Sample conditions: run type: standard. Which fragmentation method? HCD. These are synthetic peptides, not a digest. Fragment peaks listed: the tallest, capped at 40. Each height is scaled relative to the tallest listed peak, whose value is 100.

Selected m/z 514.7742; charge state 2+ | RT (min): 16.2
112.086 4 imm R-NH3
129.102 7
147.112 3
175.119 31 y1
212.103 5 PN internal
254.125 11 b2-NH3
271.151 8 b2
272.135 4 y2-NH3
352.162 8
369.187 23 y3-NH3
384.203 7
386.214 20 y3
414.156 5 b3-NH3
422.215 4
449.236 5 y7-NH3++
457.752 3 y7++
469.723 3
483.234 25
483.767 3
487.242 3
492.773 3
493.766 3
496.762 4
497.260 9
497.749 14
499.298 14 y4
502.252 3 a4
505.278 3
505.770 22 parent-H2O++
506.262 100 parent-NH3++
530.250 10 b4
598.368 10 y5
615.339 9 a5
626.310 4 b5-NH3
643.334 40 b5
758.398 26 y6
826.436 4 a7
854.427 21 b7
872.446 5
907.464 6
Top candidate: NRC[Carbamidomethyl]VLPNR, 99%
Mods: carbamidomethylation on C3
Molecular formula: C41H73N17O12S
Explained intensity: 77%
Cleavages seen: 6 of 7